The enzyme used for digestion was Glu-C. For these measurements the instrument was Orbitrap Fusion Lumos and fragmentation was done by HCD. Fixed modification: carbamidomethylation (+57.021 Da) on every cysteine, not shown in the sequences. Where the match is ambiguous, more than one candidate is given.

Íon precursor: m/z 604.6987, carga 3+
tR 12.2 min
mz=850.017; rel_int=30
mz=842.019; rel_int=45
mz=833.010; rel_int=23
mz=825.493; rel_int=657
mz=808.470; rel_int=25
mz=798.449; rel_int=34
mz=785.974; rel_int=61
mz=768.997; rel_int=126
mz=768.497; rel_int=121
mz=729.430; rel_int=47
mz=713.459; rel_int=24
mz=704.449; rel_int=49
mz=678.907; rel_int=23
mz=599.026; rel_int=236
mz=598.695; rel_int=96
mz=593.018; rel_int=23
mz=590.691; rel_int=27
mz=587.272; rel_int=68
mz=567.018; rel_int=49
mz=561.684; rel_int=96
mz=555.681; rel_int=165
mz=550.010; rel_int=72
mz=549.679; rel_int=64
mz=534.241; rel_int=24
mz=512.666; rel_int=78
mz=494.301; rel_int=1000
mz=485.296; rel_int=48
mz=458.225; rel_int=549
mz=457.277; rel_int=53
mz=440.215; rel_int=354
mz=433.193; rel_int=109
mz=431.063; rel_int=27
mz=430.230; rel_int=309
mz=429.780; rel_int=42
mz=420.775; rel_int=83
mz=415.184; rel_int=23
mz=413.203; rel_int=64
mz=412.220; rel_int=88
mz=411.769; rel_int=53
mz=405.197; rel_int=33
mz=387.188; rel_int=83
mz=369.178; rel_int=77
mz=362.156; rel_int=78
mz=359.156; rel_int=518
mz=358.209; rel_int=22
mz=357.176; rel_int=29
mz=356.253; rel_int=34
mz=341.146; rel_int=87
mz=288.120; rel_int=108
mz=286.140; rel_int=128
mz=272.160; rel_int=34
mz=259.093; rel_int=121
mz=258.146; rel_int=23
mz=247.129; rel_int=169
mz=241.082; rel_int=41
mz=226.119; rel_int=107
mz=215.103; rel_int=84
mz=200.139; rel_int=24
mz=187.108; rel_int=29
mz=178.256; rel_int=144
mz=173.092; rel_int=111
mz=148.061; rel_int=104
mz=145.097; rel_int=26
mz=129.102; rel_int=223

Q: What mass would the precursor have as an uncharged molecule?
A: Evaluating 3 × (m/z − 1.00728) gives 1811.074 Da.

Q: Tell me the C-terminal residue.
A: Glutamate [E].

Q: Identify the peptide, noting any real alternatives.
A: (ac)-AKIKARDLRGKKKEE
Assignment confidence: 0.99
Not ruled out: n/a

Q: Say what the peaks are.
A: 148.06 (y1+) | 405.20 (y3+) | 494.30 (y8++) | 729.43 (y12++) | 785.97 (y13++) | 850.02 (y14++) | 567.02 (y14+++) | 825.49 (b7+) | 704.45 (b12++) | 768.50 (b13++) | 833.01 (b14++) | 259.09 (y2-H2O+) | 387.19 (y3-H2O+) | 258.15 (y4-H2O++) | 485.30 (y8-H2O++) | 808.47 (b7-NH3+) | 598.70 (parent-H2O+++) | 599.03 (parent-NH3+++) | 769.00 (b13++ isotope)